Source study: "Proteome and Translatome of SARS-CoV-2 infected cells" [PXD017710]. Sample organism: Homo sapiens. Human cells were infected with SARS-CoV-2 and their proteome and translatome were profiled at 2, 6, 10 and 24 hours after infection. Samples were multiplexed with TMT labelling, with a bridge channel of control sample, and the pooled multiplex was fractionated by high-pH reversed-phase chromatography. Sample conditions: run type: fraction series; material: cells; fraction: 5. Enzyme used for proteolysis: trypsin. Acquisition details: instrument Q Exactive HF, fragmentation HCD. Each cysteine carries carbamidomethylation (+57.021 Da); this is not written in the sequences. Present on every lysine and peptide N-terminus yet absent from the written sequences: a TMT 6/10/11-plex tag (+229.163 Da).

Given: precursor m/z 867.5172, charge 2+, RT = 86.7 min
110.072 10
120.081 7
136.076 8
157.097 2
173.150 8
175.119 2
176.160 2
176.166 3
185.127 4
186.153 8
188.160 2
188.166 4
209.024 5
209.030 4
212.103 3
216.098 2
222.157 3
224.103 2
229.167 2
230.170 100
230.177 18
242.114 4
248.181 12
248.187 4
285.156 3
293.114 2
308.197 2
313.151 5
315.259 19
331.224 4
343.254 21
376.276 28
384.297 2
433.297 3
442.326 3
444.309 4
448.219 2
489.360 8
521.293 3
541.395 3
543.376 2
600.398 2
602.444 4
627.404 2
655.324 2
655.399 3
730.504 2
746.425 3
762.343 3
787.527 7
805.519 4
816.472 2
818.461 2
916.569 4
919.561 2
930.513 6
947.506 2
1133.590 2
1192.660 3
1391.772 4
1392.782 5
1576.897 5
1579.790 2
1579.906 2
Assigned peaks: y1 +K at 376.276; y2 +I at 489.360; y3 +L at 602.444; y5 +GA at 730.504; y6 +G at 787.527; y7 +E at 916.569; y12 at 1391.772; b1 +L at 343.254; b5 at 655.399; b6 +Y at 818.461; b7 +E at 947.506; a1 at 315.259; a5 at 627.404; SGA internal at 216.098; PSG-H2O internal at 224.103; PSG internal at 242.114; PSGA internal at 313.151; immonium Y at 136.076; intact tag at 230.170; y12 isotope at 1392.782
Candidates:
1) LPSGAYEGGALIK | 99%
Calculated mass: 1733.0129 Da | Backbone bonds with an ion: 8 of 12 | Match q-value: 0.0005 | Protein match: Chromodomain-helicase-DNA-binding protein 3 (CHD3, Q12873) | Residues: 1045-1057 | Organism: Homo sapiens | Observed mass: 1733.020 Da | Order taken from the database: P2-A5, G9-A10